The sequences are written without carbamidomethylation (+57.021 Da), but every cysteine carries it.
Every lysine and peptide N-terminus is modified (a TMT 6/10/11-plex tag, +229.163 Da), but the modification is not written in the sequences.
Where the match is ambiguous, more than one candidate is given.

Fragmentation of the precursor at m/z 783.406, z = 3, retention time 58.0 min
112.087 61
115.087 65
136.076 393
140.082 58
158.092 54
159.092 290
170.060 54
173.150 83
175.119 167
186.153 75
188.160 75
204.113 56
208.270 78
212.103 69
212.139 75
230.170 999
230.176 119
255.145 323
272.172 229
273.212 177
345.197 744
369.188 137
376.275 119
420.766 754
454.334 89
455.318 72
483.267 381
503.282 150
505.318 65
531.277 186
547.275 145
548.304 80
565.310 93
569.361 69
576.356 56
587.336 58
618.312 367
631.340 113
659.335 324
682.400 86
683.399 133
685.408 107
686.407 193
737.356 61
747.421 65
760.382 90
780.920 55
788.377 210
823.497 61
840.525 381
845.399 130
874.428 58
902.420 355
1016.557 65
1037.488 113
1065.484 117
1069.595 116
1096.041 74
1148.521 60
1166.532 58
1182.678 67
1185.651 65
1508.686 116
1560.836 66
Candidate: DWQEGGYTINDKPNPR
ID confidence: 99%
Other contenders: nothing close
Formula: C98[13C]8H160N26[15N]2O32; Theoretical neutral mass: 2347.1963 Da; Backbone bonds with an ion: 13 of 15; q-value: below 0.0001; Measured neutral mass: 2347.196 Da; Residues whose order the peaks leave open: N10-D11, P13-N14
Fragment annotation: 230.170 [tag ion]; 420.766 [y5^2]; 345.197 [b1]; 136.076 [immonium Y]; 483.267 [y4]; 840.525 [y5]; 902.420 [b6]; 659.335 [b3]; 255.145 [y2-17]; 159.092 [immonium W]; 272.172 [y2]; 788.377 [b4]; 531.277 [b2]; 175.119 [y1]; 503.282 [a2]; 369.188 [y3-17]; 845.399 [b5]; 1065.484 [b7]; 1069.595 [y7]; 1508.686 [b11]; 1037.488 [a7]; 631.340 [a3]; 760.382 [a4]; 455.318 [internal KP]; 569.361 [internal KPN]; 212.103 [internal PN]; 1182.678 [y8]; 1560.836 [y12]; 112.087 [immonium R-17]; 823.497 [y5-17]; 1148.521 [b8-18]; 1166.532 [b8]; 587.336 [internal NDK]; 874.428 [a6]; 780.920 [y12^2]; 158.092 [y1-17]

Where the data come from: Material from Homo sapiens was analysed. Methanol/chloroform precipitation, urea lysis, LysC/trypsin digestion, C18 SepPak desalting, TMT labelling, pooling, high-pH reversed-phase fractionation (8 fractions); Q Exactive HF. The protease used was trypsin. The fragmentation method was HCD, and the measurements were made on Q Exactive HF.